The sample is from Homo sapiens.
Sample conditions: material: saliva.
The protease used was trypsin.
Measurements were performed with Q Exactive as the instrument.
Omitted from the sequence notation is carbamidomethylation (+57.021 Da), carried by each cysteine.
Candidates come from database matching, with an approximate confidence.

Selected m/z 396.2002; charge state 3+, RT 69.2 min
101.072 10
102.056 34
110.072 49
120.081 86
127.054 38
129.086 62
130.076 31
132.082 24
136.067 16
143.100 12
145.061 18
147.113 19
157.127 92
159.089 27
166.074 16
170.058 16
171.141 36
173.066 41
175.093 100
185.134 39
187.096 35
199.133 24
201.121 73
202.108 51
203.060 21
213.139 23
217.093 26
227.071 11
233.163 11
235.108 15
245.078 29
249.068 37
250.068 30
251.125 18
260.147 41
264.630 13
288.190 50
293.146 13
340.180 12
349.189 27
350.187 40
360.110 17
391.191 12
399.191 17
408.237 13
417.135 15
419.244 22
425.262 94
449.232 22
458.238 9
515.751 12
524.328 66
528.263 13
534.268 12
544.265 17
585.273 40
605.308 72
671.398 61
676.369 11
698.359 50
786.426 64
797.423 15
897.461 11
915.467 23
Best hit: VGDEDFVHLR (0.99)
Chemical formula: C52H79N15O17
Calculated monoisotopic mass: 1185.5778 Da
Precursor error: +0.8 ppm
Intensity explained: 27%
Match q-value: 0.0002
Protein match: Cystatin-B (CSTB, P04080)
Residues: 59-68
Precursor neutral mass: 1185.579 Da
Order not fixed by the main ion series: H8-R10
Annotated peaks: 425.262 y3, 524.328 y4, 671.398 y5, 786.426 y6, 915.467 y7, 458.238 y7++, 515.751 y8++, 544.265 y9++, 408.237 y3-NH3, 897.461 y7-H2O, 449.232 y7-H2O++, 102.056 E immonium, 110.072 H immonium, 120.081 F immonium